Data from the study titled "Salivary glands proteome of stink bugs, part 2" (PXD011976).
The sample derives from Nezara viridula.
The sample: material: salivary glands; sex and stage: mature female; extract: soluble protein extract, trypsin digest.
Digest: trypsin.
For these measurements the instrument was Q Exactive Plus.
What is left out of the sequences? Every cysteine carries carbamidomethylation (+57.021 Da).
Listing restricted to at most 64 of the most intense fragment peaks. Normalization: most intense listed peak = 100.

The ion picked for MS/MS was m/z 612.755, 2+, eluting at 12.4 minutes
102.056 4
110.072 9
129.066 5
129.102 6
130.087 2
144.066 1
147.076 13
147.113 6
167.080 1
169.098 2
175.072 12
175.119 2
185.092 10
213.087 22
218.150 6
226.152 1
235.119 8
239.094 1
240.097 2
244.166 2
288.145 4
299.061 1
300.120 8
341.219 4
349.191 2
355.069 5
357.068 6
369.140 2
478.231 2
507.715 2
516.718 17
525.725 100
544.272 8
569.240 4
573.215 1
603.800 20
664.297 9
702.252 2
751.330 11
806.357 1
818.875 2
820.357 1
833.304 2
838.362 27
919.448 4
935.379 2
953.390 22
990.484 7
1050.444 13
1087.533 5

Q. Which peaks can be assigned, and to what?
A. 147.113 is y1 +K; 218.150 is y2 +A; 349.191 is y3 +M; 478.231 is y4 +E; 664.297 is y6 +GE; 751.330 is y7 +S; 838.362 is y8 +S; 953.390 is y9 +D; 1050.444 is y10 +P; 525.725 is y10^2; 569.240 is y11^2 +S; 175.072 is b2 +SS; 129.102 is y1-H2O; 130.087 is y1-NH3; 820.357 is y8-H2O; 935.379 is y9-H2O; 516.718 is y10-H2O^2; 369.140 is b4-H2O; 147.076 is a2; 167.080 is internal-SP-H2O; 185.092 is internal-SP; 213.087 is internal-PD; 300.120 is internal-SPD; 573.215 is internal-PDSSGE; 102.056 is immonium E

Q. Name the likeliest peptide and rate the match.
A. SSPDSSGEEMAK
How sure: secure, 99%
Could also be: none

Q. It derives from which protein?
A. Translation initiation factor eIF2B subunit alpha (NEZAVI_LOCUS9089, A0A9P0HCE0), residues 156 to 167.

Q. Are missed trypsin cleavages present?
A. The peptide contains none.

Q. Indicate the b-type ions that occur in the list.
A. b2.